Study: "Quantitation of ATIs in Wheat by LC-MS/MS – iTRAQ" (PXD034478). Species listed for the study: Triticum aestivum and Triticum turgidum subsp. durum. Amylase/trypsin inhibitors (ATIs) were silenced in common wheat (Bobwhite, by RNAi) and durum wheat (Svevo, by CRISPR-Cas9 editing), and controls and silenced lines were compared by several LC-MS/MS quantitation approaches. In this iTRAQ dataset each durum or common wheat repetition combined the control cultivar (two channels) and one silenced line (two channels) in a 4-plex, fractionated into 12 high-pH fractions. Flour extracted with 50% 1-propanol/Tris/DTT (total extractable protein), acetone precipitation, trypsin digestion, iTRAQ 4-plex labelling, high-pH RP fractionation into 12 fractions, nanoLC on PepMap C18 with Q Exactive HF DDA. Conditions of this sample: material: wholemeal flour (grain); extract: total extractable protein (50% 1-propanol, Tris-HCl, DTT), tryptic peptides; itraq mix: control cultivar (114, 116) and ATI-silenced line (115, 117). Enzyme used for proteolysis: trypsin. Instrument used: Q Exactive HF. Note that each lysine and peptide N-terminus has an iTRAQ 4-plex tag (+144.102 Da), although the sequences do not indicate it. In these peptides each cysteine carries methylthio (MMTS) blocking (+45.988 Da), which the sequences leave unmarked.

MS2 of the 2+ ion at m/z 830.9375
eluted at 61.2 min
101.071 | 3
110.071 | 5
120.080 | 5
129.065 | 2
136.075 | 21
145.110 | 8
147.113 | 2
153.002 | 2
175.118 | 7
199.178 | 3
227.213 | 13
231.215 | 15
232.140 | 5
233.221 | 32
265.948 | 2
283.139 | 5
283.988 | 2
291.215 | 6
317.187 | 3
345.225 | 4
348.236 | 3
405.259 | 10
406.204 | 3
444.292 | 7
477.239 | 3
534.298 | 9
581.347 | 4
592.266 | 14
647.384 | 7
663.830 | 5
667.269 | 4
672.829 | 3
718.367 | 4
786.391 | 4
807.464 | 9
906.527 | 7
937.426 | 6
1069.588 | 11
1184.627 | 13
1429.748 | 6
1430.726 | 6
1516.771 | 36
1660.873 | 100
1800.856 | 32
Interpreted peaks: 136.075 = immonium Y; 592.266 = b5; 1184.627 = y10; 1069.588 = y9; 807.464 = y7; 145.110 = tag ion; 175.118 = y1; 906.527 = y8; 937.426 = b8-H2O; 120.080 = immonium F; 232.140 = b1; 345.225 = y3; 406.204 = b3; 477.239 = b4
Best match: SSSADYVTFITGLR
Confidence: tentative
Also possible: SSSADYVTFITGIR [tentative]
Precursor neutral mass: 1659.860 Da